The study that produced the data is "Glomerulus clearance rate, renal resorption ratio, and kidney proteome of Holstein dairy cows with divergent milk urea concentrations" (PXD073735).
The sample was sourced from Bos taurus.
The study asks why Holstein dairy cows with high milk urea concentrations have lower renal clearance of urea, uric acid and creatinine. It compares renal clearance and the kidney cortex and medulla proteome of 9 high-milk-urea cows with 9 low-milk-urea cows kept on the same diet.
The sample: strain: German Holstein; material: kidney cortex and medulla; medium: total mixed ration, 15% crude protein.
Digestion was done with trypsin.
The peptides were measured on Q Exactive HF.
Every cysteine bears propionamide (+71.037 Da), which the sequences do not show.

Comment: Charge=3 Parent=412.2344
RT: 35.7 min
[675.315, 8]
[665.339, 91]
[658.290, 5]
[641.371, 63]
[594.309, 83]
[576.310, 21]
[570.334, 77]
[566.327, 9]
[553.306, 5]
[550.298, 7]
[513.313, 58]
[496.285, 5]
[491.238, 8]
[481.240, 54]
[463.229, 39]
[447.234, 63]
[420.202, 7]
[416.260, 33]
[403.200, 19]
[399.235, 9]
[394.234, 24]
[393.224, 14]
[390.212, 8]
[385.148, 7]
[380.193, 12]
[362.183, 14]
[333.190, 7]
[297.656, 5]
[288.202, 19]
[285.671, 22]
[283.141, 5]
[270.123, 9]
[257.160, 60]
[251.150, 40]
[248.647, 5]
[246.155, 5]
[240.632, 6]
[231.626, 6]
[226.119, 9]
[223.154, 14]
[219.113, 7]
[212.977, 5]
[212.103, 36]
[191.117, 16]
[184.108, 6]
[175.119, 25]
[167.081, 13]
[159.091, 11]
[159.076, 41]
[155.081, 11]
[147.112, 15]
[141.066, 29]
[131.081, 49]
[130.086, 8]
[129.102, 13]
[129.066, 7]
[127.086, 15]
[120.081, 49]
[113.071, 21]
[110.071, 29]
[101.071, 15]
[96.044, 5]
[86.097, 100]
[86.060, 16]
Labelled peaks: 175.119 [y1+], 288.202 [y2+], 416.260 [y3+], 513.313 [y4+], 257.160 [y4++], 570.334 [y5+], 285.671 [y5++], 641.371 [y6+], 251.150 [b2+], 380.193 [b3+], 481.240 [b4+], 399.235 [y3-NH3+], 496.285 [y4-NH3+], 248.647 [y4-NH3++], 553.306 [y5-NH3+], 362.183 [b3-H2O+], 463.229 [b4-H2O+], 576.310 [b5-H2O+], 223.154 [a2+], 127.086 [int GP-CO], 129.066 [int AG], 155.081 [int GP], 226.119 [int PQ], 283.141 [int GPQ], 86.097 [Imm-L/I], 101.071 [Imm-Q], 110.071 [Imm-H]
Proposed peptides: {"HLETLAGPQIR": "99%"}
Mods: none
Elemental formula: C54H91N17O16
Matched intensity: 51%
Cleavages seen: 9 of 10
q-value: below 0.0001
Order not shown by the fragments: H1-L2